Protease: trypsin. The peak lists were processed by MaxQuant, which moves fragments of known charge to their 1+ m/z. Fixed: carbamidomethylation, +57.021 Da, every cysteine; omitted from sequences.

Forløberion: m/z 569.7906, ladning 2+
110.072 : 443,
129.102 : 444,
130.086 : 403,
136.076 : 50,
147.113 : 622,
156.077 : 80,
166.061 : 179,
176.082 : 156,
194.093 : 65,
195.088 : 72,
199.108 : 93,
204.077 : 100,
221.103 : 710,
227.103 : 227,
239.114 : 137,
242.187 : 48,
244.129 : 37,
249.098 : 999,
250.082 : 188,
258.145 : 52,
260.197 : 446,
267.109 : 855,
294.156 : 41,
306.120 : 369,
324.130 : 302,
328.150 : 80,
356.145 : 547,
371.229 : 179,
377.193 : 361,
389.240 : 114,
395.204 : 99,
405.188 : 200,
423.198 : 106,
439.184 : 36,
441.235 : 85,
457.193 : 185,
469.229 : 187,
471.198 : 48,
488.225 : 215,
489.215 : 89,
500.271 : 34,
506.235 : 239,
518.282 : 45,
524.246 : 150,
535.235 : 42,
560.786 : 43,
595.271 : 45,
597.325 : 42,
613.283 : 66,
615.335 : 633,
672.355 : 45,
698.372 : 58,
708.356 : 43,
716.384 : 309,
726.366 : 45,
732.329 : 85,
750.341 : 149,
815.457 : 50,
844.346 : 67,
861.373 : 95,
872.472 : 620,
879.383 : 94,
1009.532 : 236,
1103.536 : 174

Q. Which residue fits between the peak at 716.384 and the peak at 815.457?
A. Delta = 99.073; match: valine (V) (residue mass 99.068).

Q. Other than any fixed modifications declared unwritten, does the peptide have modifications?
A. Nope.

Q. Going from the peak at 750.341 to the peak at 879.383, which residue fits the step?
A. The residue matching the gap of 129.042 is glutamate (E), residue mass 129.043.

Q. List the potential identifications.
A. EHGVTPEEIK
Assignment confidence: 99%
Other contenders: none in contention

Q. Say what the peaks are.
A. b2-H2O at 249.10; b2 at 267.11; y5 at 615.34; y1 at 147.11; y8 at 872.47; int PEE at 356.15; y2 at 260.20; y1-H2O at 129.10; immonium H at 110.07; y1-NH3 at 130.09; b3-H2O at 306.12; y6 at 716.38; b3 at 324.13; b5-H2O at 506.24; y9 at 1009.53; int PE at 227.10; b4-H2O at 405.19; int PEEI at 469.23; int TPEE at 457.19; y3-H2O at 371.23; b5 at 524.25; b7 at 750.34; a2 at 239.11; y3 at 389.24; b4 at 423.20; a4 at 395.20; b8-H2O at 861.37; b8 at 879.38; int TP at 199.11; b7-H2O at 732.33; int TPE at 328.15; int HG at 195.09; y6-H2O at 698.37; int GVT at 258.15; y7 at 815.46; y2-H2O at 242.19; y4 at 518.28; p-H2O^2 at 560.79; y5-H2O at 597.33; int HGV at 294.16; y4-H2O at 500.27

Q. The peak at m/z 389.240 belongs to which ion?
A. m/z 389.240 is identified as y3, representing the last 3 residues (EIK), charge 1+.